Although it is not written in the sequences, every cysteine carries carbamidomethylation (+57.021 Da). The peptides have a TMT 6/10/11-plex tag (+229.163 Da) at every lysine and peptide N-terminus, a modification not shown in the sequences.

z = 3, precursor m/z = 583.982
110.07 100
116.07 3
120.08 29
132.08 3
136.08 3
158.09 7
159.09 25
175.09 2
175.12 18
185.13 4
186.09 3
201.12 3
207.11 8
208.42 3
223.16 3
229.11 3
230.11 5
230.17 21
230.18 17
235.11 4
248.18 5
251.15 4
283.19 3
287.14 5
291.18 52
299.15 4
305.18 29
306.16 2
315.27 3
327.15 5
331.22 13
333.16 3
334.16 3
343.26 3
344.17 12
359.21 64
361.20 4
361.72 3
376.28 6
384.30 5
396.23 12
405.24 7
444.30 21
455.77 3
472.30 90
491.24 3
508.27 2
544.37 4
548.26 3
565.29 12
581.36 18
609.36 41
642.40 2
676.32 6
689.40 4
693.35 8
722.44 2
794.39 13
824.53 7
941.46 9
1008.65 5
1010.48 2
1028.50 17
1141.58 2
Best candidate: ELHLSFTQGFWR
P(correct): 99%
Monoisotopic mass: 1748.9201 Da; Intensity explained: 79%; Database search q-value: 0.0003; Protein: GPI-anchor transamidase component PIGT (PIGT, Q969N2); Residues: 84-95; Observed mass: 1748.924 Da; Order taken from the database: none
Peak assignments:
110.07,immonium H
120.08,immonium F
158.09,y1-NH3
159.09,immonium W
175.12,y1
186.09,internal QG
201.12,internal LS
223.16,internal LH-CO
230.11,internal TQ
230.17,cleaved tag
251.15,internal LH
287.14,internal TQG
305.18,b3 2+
306.16,internal FW-CO
331.22,a1
333.16,internal QGF
334.16,internal FW
344.17,y2-NH3
359.21,b1
361.20,y2
361.72,b4 2+
396.23,b5-H2O 2+
405.24,b5 2+
444.30,a2
472.30,b2
491.24,y3-NH3
508.27,y3
548.26,y4-NH3
565.29,y4
581.36,a3
609.36,b3
676.32,y5-NH3
693.35,y5
722.44,b4
794.39,y6
941.46,y7
1010.48,y8-H2O
1028.50,y8
1141.58,y9

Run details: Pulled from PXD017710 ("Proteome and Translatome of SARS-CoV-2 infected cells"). The sample was prepared from Homo sapiens. Experimental condition: run type: fraction series; material: cells; fraction: 8. Proteolysis was carried out with trypsin. Spectra were recorded on Q Exactive HF using HCD fragmentation.